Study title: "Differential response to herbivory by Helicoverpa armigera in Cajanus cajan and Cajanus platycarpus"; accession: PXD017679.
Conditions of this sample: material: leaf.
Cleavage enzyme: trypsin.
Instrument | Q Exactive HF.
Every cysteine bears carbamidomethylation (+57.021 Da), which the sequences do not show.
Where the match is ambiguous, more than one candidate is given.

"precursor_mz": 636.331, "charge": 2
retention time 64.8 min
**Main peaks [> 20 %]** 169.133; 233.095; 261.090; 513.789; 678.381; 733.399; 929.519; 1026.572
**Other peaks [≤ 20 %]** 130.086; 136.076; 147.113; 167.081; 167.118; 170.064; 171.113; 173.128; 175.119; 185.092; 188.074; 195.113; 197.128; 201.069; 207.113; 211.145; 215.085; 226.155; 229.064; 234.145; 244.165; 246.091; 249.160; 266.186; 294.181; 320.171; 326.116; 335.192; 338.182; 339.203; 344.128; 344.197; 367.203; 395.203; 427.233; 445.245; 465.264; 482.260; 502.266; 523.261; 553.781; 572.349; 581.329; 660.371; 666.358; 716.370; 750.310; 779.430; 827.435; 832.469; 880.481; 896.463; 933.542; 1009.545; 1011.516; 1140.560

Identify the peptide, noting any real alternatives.
MNPPVPLQYGR [very strong, 98%]

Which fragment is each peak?
  136.076 immonium Y
  167.118 PP-CO internal
  169.133 PV-CO internal
  175.119 y1
  195.113 PP internal
  197.128 PV internal
  211.145 PL internal
  229.064 b2-NH3
  246.091 b2
  294.181 PPV internal
  326.116 b3-NH3
  339.203 PLQ internal
  367.203 y6++
  395.203 y3
  465.264 y8++
  502.266 PLQY internal
  513.789 y9++
  523.261 y4
  716.370 y6-NH3
  733.399 y6
  832.469 y7
  929.519 y8
  1009.545 y9-NH3
  1026.572 y9

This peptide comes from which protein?
Allene oxide synthase, chloroplastic (KK1_034946, A0A151RMB3), residues 347 to 357.